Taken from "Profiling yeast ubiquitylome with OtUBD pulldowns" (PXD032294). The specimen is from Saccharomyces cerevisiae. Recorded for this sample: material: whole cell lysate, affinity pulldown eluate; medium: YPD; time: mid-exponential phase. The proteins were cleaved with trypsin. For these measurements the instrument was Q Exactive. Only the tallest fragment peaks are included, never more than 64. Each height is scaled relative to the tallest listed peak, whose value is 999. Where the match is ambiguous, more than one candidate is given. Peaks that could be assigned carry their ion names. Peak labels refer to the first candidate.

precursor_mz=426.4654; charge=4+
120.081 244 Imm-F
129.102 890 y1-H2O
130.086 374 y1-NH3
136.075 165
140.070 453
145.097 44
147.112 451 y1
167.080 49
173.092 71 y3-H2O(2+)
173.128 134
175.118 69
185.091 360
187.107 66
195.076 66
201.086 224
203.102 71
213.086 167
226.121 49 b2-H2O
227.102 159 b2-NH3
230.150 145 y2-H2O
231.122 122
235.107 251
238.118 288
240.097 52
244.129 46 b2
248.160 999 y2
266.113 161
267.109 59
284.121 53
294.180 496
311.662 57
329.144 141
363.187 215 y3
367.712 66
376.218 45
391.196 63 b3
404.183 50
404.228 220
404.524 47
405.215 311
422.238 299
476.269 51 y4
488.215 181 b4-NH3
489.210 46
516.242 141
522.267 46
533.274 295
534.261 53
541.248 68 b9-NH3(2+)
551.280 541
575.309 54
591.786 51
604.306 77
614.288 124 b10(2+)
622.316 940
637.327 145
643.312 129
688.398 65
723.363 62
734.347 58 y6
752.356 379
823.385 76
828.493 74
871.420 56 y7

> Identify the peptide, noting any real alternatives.
KDFNQAKHEEIDTK, probability 0.99
Likely co-fragmented peptide: ETAEQFK, 2+, precursor 426.71. Ions: 294.18 (y2), 422.24 (y3), 551.28 (y4), 622.32 (y5), 723.36 (y6)